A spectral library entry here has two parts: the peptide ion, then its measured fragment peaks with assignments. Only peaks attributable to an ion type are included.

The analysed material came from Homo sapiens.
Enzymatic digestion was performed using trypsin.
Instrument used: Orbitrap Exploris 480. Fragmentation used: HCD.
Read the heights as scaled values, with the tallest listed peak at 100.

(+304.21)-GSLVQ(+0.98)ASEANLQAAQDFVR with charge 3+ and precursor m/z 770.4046
<peaks>
661.419 | 100% <b4>
562.351 | 89% <b3>
806.414 | 68% <y7>
790.461 | 62% <b5>
934.472 | 54% <y8>
735.377 | 46% <y6>
861.498 | 39% <b6>
175.119 | 38% <y1>
421.255 | 31% <y3>
1161.600 | 26% <y10>
1047.555 | 22% <y9>
917.446 | 20% <y8-NH3>
217.082 | 19% <internal SE>
930.519 | 18% <b7-H2O>
431.253 | 18% <b2-H2O>
120.080 | 17% <immonium F>
270.108 | 15% <internal Q(+0.98)AS-H2O>
1232.635 | 15% <y11>
305.214 | 14% <tag ion>
449.267 | 13% <b2>
199.071 | 13% <internal SE-H2O>
948.530 | 13% <b7>
536.281 | 13% <y4>
664.339 | 13% <y5>
229.118 | 11% <internal VQ(+0.98)>
1148.608 | 9% <b9>
916.459 | 9% <y8-H2O>
288.119 | 9% <internal Q(+0.98)AS>
534.356 | 9% <a3>
1262.657 | 9% <b10>
315.130 | 8% <internal EAN>
1215.611 | 8% <y11-NH3>
186.087 | 8% <internal AN>
544.341 | 8% <b3-H2O>
201.087 | 7% <internal Q(+0.98)A>
274.187 | 7% <y2>
200.139 | 7% <internal NL-CO>
633.424 | 7% <a4>
1144.574 | 7% <y10-NH3>
1077.572 | 7% <b8>
158.092 | 6% <y1-NH3>
228.134 | 5% <internal NL>
200.103 | 5% <internal QA>
299.171 | 5% <internal ANL>
244.092 | 5% <internal QD>
189.087 | 5% <internal SE-CO>
183.112 | 4% <internal SL-H2O>
201.123 | 4% <internal SL>
762.469 | 4% <a5>
362.235 | 4% <b1>
647.315 | 4% <y5-NH3>
242.150 | 4% <internal LQ>
271.140 | 3% <internal QAA>
1344.656 | 3% <y12-NH3>
1449.709 | 3% <y13 iso1>
1448.709 | 3% <y13>
519.255 | 3% <y4-NH3>
263.102 | 3% <internal DF>
</peaks>
Estimated confidence: 99%

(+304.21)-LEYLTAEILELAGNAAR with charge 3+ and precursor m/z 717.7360
<peaks>
710.403 | 100% <b3>
1124.618 | 83% <b7>
136.076 | 74% <immonium Y>
823.487 | 65% <b4>
801.422 | 63% <y8>
559.293 | 62% <y6>
488.257 | 55% <y5>
914.505 | 48% <y9>
547.341 | 41% <b2>
672.379 | 40% <y7>
201.087 | 32% <internal AE>
418.297 | 31% <b1>
175.119 | 27% <y1>
924.536 | 26% <b5>
906.521 | 25% <b5-H2O>
173.091 | 21% <internal TA>
305.214 | 19% <tag ion>
431.236 | 17% <y4>
243.133 | 16% <internal EI>
</peaks>
Estimated confidence: 99%

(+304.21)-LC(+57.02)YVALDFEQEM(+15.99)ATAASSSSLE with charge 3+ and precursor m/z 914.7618
<peaks>
911.497 | 100% <b5>
840.459 | 92% <b4>
741.391 | 86% <b3>
120.081 | 83% <immonium F>
1139.606 | 60% <b7>
136.076 | 58% <immonium Y>
578.329 | 46% <b2>
1024.583 | 41% <b6>
418.298 | 34% <b1>
1415.718 | 32% <b9>
261.144 | 29% <y2>
148.060 | 25% <y1>
305.214 | 23% <tag ion>
300.155 | 19% <internal ALD>
1286.674 | 18% <b8>
405.143 | 13% <internal QEM(+15.99)>
713.398 | 10% <a3>
1543.779 | 9% <b10>
812.466 | 8% <a4>
243.133 | 8% <y2-H2O>
230.113 | 7% <internal AAS>
</peaks>
Estimated confidence: 99%